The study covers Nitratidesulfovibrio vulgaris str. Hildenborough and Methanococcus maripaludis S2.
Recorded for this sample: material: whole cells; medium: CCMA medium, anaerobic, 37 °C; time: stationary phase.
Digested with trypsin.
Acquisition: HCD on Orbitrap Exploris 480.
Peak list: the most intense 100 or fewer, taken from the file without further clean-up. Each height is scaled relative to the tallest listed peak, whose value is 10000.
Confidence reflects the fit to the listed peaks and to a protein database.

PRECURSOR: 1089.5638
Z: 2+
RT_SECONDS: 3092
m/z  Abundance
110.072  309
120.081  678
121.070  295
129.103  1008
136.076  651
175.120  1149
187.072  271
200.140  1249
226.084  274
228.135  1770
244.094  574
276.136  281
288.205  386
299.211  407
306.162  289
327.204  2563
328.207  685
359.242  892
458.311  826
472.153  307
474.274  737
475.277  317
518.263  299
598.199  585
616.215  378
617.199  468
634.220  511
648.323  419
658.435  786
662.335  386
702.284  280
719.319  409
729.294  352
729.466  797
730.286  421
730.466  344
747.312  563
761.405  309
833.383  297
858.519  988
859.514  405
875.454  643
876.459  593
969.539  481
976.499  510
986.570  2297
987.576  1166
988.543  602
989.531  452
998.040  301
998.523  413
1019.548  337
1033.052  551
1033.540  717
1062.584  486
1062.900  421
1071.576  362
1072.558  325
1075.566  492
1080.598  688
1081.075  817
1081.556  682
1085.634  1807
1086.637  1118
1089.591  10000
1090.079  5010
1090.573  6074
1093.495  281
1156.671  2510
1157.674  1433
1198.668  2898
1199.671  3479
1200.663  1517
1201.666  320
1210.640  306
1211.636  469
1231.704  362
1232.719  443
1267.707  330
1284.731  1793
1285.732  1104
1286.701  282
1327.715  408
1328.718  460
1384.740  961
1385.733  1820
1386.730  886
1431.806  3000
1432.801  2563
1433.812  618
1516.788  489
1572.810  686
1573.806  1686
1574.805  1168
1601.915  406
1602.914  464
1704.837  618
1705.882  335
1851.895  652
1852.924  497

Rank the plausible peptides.
- ENMDSGIFQAVQEASIVALR [90%]

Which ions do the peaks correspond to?
175.120 -> y1, 288.205 -> y2, 359.242 -> y3, 458.311 -> y4, 658.435 -> y6, 729.466 -> y7, 858.519 -> y8, 986.570 -> y9, 1085.634 -> y10, 1156.671 -> y11, 1284.731 -> y12, 1431.806 -> y13, 1601.915 -> y15, 244.094 -> b2, 634.220 -> b6, 747.312 -> b7, 969.539 -> y9-NH3, 1267.707 -> y12-NH3, 226.084 -> b2-H2O, 472.153 -> b4-H2O, 616.215 -> b6-H2O, 617.199 -> b6-NH3, 729.294 -> b7-H2O, 730.286 -> b7-NH3, 120.081 -> imm(F), 730.466 -> y7 isotope, 987.576 -> y9 isotope, 1086.637 -> y10 isotope, 1157.674 -> y11 isotope, 1285.732 -> y12 isotope, 1432.801 -> y13 isotope, 1433.812 -> y13 2nd isotope, 1602.914 -> y15 isotope